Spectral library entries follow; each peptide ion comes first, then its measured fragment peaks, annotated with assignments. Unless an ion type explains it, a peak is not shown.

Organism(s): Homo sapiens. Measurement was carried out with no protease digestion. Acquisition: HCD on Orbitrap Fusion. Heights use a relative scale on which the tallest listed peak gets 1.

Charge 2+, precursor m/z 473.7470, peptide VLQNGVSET
84.0441  0.33 (immonium E-18)
86.0960  0.40 (immonium L/I)
101.0706  0.20 (immonium Q)
102.0545  0.44 (y1-18)
120.0651  1.00 (y1)
172.0712  0.09 (internal NG)
185.1645  0.34 (a2)
189.0866  0.21 (internal SE-28)
199.0711  0.11 (internal SE-18)
213.1595  0.21 (b2)
217.0815  0.36 (internal SE)
231.0972  0.25 (y2-18)
242.1497  0.08 (internal LQ)
243.1083  0.06 (internal QN)
249.1078  0.07 (y2)
271.1398  0.17 (internal NGV)
300.1312  0.05 (internal QNG)
318.1294  0.32 (y3-18)
336.1399  0.41 (y3)
341.2175  0.13 (b3)
455.2612  0.08 (b4)
464.7395  0.45 (prec-18^2)
495.2567  0.08 (b5-17)
512.2820  0.13 (b5)
583.3552  0.08 (a6)
588.2602  0.05 (y6-18)
594.3265  0.15 (b6-17)
611.3508  0.51 (b6)
680.3701  0.06 (b7-18)
698.3832  0.07 (b7)
716.3206  0.13 (y7-18)
809.4176  0.06 (b8-18)
810.4032  0.07 (b8-17)
827.4240  0.19 (b8)
Estimated probability: 99%

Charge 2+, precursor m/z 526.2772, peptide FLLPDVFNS
86.0962  0.63 (immonium L/I)
87.0551  0.16 (immonium N)
88.0391  0.03 (y1-18)
106.0497  0.20 (y1)
120.0806  1.00 (immonium F)
185.0919  0.05 (internal PD-28)
199.1804  0.12 (internal LL-28)
202.0821  0.08 (y2-18)
203.0662  0.15 (y2-17)
213.0869  0.42 (internal PD)
220.0927  0.21 (y2)
227.1753  0.07 (internal LL)
233.1648  0.44 (a2)
261.1597  0.53 (b2)
262.1186  0.12 (internal FN)
312.1554  0.27 (internal PDV)
326.1710  0.07 (internal LPD)
349.1508  0.04 (y3-18)
350.1343  0.11 (y3-17)
367.1611  0.12 (y3)
374.2437  0.18 (b3)
425.2395  0.06 (internal LPDV)
459.2239  0.10 (internal PDVF)
517.2715  0.14 (prec-18^2)
517.7659  0.19 (prec-17^2)
573.2668  0.04 (internal PDVFN)
586.3232  0.03 (b5)
657.3960  0.06 (a6)
660.2979  0.10 (y6-18)
661.2838  0.13 (y6-17)
678.3088  0.26 (y6)
685.3912  0.35 (b6)
773.3823  0.07 (y7-18)
774.3679  0.10 (y7-17)
791.3921  0.11 (y7)
804.4650  0.03 (a7)
832.4595  0.22 (b7)
946.5017  0.11 (b8)
Estimated probability: 99%

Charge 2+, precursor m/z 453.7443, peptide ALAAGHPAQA
84.0441  0.12 (immonium Q-17)
86.0960  0.76 (immonium L/I)
90.0546  0.04 (y1)
101.0705  0.08 (immonium Q)
110.0708  0.32 (immonium H)
115.0864  0.05 (internal AA-28)
143.0815  0.05 (internal AA)
157.1331  0.98 (a2)
185.1281  0.61 (b2)
200.1030  0.12 (y2-18)
201.0865  0.12 (y2-17)
218.1133  0.19 (y2)
256.1656  0.17 (b3)
266.1246  0.10 (internal AGH)
289.1506  0.05 (y3)
297.1548  0.11 (internal PAQ)
337.1613  0.22 (internal AAGH)
369.1764  0.06 (y4-17)
386.2028  0.21 (y4)
409.2195  0.19 (b9^2)
493.2885  0.11 (a6)
521.2827  0.05 (b6)
580.2831  0.13 (y6)
651.3200  0.24 (y7)
705.3298  0.06 (y8-17)
722.3571  1.00 (y8)
Estimated probability: 99%

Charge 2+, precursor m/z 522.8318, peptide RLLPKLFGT
84.0807  0.34 (immonium K-17)
86.0964  1.00 (immonium L/I)
102.0549  0.05 (y1-18)
120.0654  0.05 (y1)
120.0807  0.66 (immonium F)
159.0765  0.14 (y2-18)
177.0870  0.05 (y2)
199.1806  0.17 (internal LL-28)
205.0973  0.18 (internal FG)
226.1552  0.13 (internal PK)
227.1756  0.13 (internal LL)
233.1650  0.12 (internal LF-28)
253.1660  0.06 (b2-17)
261.1602  0.06 (internal LF)
270.1927  0.06 (b2)
306.1453  0.16 (y3-18)
352.2527  0.23 (b6-18^2)
355.2817  0.13 (a3)
361.2580  0.08 (b6^2)
366.2502  0.06 (b3-17)
383.2768  0.31 (b3)
434.7922  0.10 (b7^2)
480.3300  0.06 (b4)
513.8262  0.07 (prec-18^2)
608.4250  0.35 (b5)
662.3878  0.05 (y6)
693.5130  0.19 (a6)
703.4963  0.06 (b6-18)
721.5074  0.23 (b6)
Estimated probability: 99%

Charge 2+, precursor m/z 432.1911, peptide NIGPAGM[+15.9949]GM
86.0964  0.65 (immonium L/I)
87.0552  0.07 (a1)
104.0528  0.11 (immonium M)
127.0865  0.08 (internal GP-28)
150.0583  0.30 (y1)
155.0815  0.08 (internal GP)
200.1395  1.00 (a2)
205.0643  0.13 (internal GM[+15.9949])
207.0799  0.36 (y2)
211.1080  0.06 (b2-17)
226.1189  0.12 (internal GPA)
228.1345  0.40 (b2)
285.1559  0.07 (b3)
347.1383  0.04 (y4-64)
354.1158  0.06 (y3)
400.1924  0.05 (prec-64^2)
411.1374  0.10 (y4)
430.1755  0.10 (internal PAGM[+15.9949]G)
436.2200  0.04 (b5-17)
453.2459  0.06 (b5)
493.2412  0.11 (b6-17)
572.2499  0.19 (y7-64)
579.2264  0.11 (y6)
636.2481  0.58 (y7)
640.2768  0.12 (b7-17)
657.3027  0.15 (b7)
697.2981  0.07 (b8-17)
714.3230  0.15 (b8)
Estimated probability: 99%